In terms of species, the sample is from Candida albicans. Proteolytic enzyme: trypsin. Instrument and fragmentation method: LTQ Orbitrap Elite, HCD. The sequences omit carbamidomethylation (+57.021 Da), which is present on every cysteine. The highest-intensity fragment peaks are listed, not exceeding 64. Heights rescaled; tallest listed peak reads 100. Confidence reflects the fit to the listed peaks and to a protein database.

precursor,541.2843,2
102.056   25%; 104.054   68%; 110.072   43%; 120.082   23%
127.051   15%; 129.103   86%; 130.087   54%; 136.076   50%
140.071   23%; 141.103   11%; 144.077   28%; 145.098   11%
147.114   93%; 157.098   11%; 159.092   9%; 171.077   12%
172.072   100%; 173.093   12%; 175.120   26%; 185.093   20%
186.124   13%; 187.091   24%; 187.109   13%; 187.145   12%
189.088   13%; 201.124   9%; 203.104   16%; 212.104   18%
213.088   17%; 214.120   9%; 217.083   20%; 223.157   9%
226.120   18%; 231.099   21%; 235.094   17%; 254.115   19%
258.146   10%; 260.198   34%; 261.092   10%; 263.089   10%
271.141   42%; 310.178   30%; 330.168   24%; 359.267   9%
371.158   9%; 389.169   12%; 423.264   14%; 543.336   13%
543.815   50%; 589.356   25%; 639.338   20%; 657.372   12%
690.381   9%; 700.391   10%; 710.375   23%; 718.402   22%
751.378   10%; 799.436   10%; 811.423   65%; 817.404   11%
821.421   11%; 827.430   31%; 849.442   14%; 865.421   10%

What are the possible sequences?
1. NGVTASELYK (0.99)

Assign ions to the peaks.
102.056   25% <Imm-E>; 104.054   68% <?>; 110.072   43% <?>; 120.082   23% <?>
127.051   15% <?>; 129.103   86% <y1-H2O>; 130.087   54% <y1-NH3>; 136.076   50% <Imm-Y>
140.071   23% <?>; 141.103   11% <?>; 144.077   28% <a2>; 145.098   11% <?>
147.114   93% <y1>; 157.098   11% <?>; 159.092   9% <?>; 171.077   12% <?>
172.072   100% <b2>; 173.093   12% <?>; 175.120   26% <?>; 185.093   20% <?>
186.124   13% <?>; 187.091   24% <?>; 187.109   13% <?>; 187.145   12% <?>
189.088   13% <?>; 201.124   9% <?>; 203.104   16% <?>; 212.104   18% <?>
213.088   17% <?>; 214.120   9% <?>; 217.083   20% <?>; 223.157   9% <?>
226.120   18% <?>; 231.099   21% <?>; 235.094   17% <?>; 254.115   19% <b3-NH3>
258.146   10% <GVT internal>; 260.198   34% <?>; 261.092   10% <?>; 263.089   10% <?>
271.141   42% <b3>; 310.178   30% <y2>; 330.168   24% <SEL internal>; 359.267   9% <?>
371.158   9% <?>; 389.169   12% <TASE internal>; 423.264   14% <y3>; 543.336   13% <?>
543.815   50% <?>; 589.356   25% <?>; 639.338   20% <y5>; 657.372   12% <?>
690.381   9% <?>; 700.391   10% <?>; 710.375   23% <y6>; 718.402   22% <?>
751.378   10% <?>; 799.436   10% <?>; 811.423   65% <y7>; 817.404   11% <?>
821.421   11% <?>; 827.430   31% <?>; 849.442   14% <?>; 865.421   10% <?>
Apparently also in the isolation window: ETMETEVIK, charge 2, m/z 540.27; its peaks: 231.099: b2, 260.198: y2, 359.267: y3, 589.356: y5, 718.402: y6, 849.442: y7